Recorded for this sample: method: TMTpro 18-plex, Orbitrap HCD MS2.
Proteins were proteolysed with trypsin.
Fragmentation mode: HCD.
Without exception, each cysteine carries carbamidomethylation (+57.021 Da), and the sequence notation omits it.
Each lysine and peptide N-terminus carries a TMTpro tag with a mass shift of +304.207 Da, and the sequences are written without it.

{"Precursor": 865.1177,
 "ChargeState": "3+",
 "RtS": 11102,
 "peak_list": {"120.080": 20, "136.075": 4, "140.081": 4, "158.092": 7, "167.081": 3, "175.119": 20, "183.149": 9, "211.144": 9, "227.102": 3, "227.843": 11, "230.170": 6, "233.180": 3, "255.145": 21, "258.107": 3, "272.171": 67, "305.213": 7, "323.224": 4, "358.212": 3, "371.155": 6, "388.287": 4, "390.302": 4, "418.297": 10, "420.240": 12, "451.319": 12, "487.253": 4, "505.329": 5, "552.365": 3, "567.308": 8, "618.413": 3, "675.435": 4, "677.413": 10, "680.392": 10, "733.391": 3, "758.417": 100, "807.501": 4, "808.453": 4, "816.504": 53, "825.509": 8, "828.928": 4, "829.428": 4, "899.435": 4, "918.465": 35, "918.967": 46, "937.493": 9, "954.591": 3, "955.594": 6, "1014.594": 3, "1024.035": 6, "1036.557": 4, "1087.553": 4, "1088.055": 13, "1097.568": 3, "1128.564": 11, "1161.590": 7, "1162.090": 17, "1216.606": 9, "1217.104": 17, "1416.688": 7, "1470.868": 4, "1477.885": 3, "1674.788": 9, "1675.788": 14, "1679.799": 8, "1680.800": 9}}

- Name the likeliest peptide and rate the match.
  DFLQEVCLRPSADPIFEPR
Confidence: near certain, 99%

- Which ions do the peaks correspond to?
  758.417: y6, 272.171: y2, 918.967: b13^2 13C, 918.465: b13^2, 255.145: y2-17, 175.119: y1, 120.080: imm. F, 1162.090: b17^2 13C, 1088.055: b16-18^2, 420.240: b1, 1128.564: y10, 680.392: b3, 183.149: internal-PI-28, 211.144: internal-PI, 937.493: b5, 567.308: b2, 305.213: whole tag, 1161.590: b17^2, 158.092: y1-17, 371.155: internal-PSAD, 487.253: internal-PIFE, 829.428: y14^2 13C, 808.453: b4, 828.928: y14^2, 1036.557: b6, 1087.553: y18^2, 733.391: b9^2, 227.102: internal-EP, 358.212: internal-PIF, 258.107: internal-QE

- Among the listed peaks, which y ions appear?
  y1, y2, y6, y10, y14 and y18.

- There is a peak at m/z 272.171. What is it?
  At m/z 272.171 the ion is y2, which denotes the last 2 residues (PR), charge 1+.